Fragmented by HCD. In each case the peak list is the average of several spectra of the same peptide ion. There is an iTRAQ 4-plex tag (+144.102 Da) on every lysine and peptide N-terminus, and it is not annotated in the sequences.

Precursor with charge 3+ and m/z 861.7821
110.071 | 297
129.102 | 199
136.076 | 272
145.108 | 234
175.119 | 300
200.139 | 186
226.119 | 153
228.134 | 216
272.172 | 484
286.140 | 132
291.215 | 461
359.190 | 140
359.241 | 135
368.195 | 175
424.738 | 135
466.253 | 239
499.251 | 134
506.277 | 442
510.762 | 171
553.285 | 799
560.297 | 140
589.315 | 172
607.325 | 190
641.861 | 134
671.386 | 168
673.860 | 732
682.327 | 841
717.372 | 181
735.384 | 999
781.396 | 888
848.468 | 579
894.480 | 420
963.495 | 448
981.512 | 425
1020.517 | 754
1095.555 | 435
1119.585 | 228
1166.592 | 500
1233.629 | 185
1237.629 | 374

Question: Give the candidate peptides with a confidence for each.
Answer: TLM(ox)TQIDGVNLAANSLVESGHPR
Chance of being right: 99%
Alternative assignments: nothing close

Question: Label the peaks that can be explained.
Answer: immonium H at 110.07 | whole tag at 145.11 | y1 at 175.12 | internal NL-28 at 200.14 | internal NL at 228.13 | y2 at 272.17 | internal IDG at 286.14 | b2 at 359.24 | y4 at 466.25 | b3 at 506.28 | y5 at 553.29 | b4-18 at 589.32 | b4 at 607.33 | b5-64 at 671.39 | y6 at 682.33 | b5-18 at 717.37 | b5 at 735.38 | y7 at 781.40 | b6 at 848.47 | y8 at 894.48 | b7 at 963.50 | y9 at 981.51 | b8 at 1020.52 | y10 at 1095.56 | b9 at 1119.59 | y11 at 1166.59 | b10 at 1233.63 | y12 at 1237.63

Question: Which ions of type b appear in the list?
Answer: b2, b3, b4, b5, b6, b7, b8, b9 and b10.